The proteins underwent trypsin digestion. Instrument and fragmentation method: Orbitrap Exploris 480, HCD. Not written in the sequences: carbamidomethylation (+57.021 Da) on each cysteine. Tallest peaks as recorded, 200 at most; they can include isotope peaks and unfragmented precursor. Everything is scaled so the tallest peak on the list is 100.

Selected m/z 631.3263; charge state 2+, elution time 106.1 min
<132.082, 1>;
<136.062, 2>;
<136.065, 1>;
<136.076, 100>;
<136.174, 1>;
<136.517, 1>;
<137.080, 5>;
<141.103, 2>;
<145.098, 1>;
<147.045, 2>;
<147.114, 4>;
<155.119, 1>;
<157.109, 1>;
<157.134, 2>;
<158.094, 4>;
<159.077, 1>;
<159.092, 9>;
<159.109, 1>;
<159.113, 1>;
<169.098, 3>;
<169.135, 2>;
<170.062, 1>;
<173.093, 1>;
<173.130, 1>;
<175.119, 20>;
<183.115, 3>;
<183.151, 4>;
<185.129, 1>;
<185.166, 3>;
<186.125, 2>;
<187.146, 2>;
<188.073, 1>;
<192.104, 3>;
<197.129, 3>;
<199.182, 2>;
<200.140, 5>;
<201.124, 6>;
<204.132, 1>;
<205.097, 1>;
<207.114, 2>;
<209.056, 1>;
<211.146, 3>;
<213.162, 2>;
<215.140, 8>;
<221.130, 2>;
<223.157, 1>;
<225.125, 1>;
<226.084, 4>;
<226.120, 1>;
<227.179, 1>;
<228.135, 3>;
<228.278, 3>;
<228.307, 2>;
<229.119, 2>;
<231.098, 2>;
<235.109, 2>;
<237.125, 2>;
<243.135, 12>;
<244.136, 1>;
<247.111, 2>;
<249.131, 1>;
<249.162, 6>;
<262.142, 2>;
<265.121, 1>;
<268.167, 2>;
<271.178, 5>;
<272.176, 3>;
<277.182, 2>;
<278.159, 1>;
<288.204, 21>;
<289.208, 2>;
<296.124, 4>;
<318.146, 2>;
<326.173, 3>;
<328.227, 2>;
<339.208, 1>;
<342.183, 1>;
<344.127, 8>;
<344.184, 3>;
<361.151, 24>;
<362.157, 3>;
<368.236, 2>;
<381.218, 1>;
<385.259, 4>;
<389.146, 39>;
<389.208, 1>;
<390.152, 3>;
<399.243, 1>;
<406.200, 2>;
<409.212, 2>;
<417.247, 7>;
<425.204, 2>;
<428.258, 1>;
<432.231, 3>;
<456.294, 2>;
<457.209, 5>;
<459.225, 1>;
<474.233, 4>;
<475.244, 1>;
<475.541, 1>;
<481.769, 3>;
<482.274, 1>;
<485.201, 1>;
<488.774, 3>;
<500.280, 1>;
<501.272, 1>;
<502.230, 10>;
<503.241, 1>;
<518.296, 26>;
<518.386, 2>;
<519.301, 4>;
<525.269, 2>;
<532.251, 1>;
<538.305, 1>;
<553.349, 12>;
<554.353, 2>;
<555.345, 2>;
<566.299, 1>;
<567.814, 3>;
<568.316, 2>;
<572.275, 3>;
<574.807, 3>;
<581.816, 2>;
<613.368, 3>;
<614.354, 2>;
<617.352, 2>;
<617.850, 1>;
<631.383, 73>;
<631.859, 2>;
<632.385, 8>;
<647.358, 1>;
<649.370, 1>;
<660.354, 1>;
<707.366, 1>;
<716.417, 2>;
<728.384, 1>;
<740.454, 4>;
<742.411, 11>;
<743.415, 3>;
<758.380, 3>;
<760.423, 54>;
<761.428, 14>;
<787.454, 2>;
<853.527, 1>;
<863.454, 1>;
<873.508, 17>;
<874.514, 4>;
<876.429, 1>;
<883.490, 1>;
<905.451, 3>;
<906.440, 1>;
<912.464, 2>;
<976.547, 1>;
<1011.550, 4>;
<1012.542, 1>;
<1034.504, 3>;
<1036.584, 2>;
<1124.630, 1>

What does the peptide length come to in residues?
Its length is 10 residues.

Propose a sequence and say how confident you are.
{"[Gln->pyro-Glu]-QNYLELTELR": "99%"}

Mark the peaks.
ion	m/z
Y immonium	136.08
Y immonium+i	137.08
y1-H2O	157.11
y1-NH3	158.09
y1	175.12
internal LT-CO	187.15
internal LT-H2O	197.13
b2-NH3	209.06
internal LT	215.14
internal LE-H2O	225.13
b2	226.08
internal TE	231.10
internal LE	243.14
internal LE+i	244.14
y2-NH3	271.18
y2	288.20
y2+i	289.21
internal ELT-H2O	326.17
internal ELT	344.18
a3	361.15
a3+i	362.16
b3	389.15
b3+i	390.15
internal YLE	406.20
y3	417.25
a4	474.23
b4-NH3	485.20
y4-H2O	500.28
y4-NH3	501.27
b4	502.23
y4	518.30
y4+i	519.30
y5-H2O	613.37
y5-NH3	614.35
y6-H2O	742.41
y6-H2O+i	743.42
y6	760.42
y6+i	761.43
y7	873.51
y7+i	874.51

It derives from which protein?
V-type proton ATPase subunit a (A0A8R1WN65), residues 120 to 129.